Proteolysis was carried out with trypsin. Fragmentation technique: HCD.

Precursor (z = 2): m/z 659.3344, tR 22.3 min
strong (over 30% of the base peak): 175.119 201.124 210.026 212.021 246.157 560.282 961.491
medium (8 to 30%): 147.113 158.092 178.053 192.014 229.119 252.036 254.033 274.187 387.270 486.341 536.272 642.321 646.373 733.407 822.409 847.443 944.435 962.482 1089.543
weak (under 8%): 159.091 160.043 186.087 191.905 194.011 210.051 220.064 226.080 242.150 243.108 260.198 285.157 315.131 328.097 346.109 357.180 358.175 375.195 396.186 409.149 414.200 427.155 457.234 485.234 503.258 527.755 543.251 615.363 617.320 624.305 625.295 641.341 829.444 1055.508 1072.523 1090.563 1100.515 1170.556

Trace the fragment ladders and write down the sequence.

The neutral mass calculated from the precursor m/z 659.3344 and charge 2+ is 1316.654 Da.

y series, read from the C-terminus, starting from water plus a proton (19.018):
y1 175.119: +156.101 = R
y2 274.187: +99.068 = V
y3 387.270: +113.083 = L/I
y4 486.341: +99.071 = V
y5 646.373: +160.032 = C(+57.02)
y6 733.407: +87.034 = S
y7 847.443: +114.036 = N
y8 961.491: +114.048 = N
y9 1089.543: +128.052 = Q
What remains between the final y ion and the whole peptide (MH+)? 228.12 = possibly D + L/I, or E + V

The b ions, taken from the N-terminus, build up from a proton (1.007):
b2 229.119: +228.112 = possibly D + L/I, or E + V, or M + P
b3 357.180: +128.061 = Q

Combined: [228.112 Da]QNNSC(+57.02)VLVR. These steps give only the mass of each gap. L is written for L/I.

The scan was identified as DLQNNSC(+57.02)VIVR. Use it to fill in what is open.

228.112 = DL (calculated 228.111)
The whole peptide comes to 1316.651 Da, against 1316.654 measured.

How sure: 0.99
Identified fragments: 175.119 y1, 274.187 y2, 387.270 y3, 486.341 y4, 646.373 y5, 733.407 y6, 847.443 y7, 961.491 y8, 1089.543 y9, 229.119 b2, 357.180 b3, 158.092 y1-NH3, 829.444 y7-H2O, 1072.523 y9-NH3, 536.272 y9-H2O^2+, 201.124 a2